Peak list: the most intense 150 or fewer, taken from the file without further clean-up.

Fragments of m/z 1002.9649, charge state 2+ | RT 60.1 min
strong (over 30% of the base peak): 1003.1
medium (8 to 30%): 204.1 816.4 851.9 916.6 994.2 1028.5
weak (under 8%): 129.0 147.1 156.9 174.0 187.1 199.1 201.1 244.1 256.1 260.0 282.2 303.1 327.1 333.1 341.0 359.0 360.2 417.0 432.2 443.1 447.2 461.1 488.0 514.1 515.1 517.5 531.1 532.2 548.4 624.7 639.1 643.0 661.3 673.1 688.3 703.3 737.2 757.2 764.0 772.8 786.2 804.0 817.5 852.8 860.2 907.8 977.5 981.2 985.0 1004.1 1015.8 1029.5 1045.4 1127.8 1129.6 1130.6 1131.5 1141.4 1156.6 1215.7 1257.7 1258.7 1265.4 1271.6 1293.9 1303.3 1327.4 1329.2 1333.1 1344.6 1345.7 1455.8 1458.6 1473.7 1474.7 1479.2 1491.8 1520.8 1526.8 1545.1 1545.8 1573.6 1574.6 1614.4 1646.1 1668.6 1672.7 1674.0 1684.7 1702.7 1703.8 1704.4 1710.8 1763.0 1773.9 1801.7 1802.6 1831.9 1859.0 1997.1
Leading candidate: (ac)-MEGTAESQTPDLRDVEGK (99%)
Calculated monoisotopic mass: 2003.9106 Da
Explained intensity: 45%
From protein: Leucine rich adaptor protein 1 (Lurap1, Q9D6I9)
Position in protein: 1-18
Species: Mus musculus
Neutral mass: 2003.915 Da
Assigned peaks: y1-18 = 129.0 | y1 = 147.1 | b1 = 174.0 | y2-17 = 187.1 | y2 = 204.1 | b2 = 303.1 | y3 = 333.1 | b3 = 360.2 | y4 = 432.2 | b4-18 = 443.1 | b4 = 461.1 | b5-18 = 514.1 | b5-18+i = 515.1 | b5 = 532.2 | b6 = 661.3 | y6 = 703.3 | y14^2 = 772.8 | y7 = 816.4 | y7+i = 817.5 | y16^2 = 851.9 | y17^2 = 916.6 | parent-18^2 = 994.2 | y9 = 1028.5 | y9+i = 1029.5 | y10 = 1129.6 | y10+i = 1130.6 | y11 = 1257.7 | y11+i = 1258.7 | y12 = 1344.6 | y12+i = 1345.7 | y13-18 = 1455.8 | b13 = 1458.6 | y13 = 1473.7 | y13+i = 1474.7 | y14-18 = 1526.8 | b14 = 1573.6 | b14+i = 1574.6 | b15 = 1672.7 | y16-18 = 1684.7 | b16 = 1801.7 | b16+i = 1802.6 | y17 = 1831.9

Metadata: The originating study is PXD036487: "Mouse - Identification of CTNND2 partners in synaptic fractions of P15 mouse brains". The sample was taken from Mus musculus. The study seeks binding partners of the synaptic protein CTNND2 (delta-catenin) in developing synapses. Synaptic membrane fractions from postnatal day 15 mouse brains were immunoprecipitated with an anti-CTNND2 antibody or control rabbit IgG, and the bound proteins were identified by LC-MS/MS. Digestion protease: trypsin. Spectra were recorded on Orbitrap Fusion using HCD fragmentation. Fragment m/z values are accurate only to about 0.5.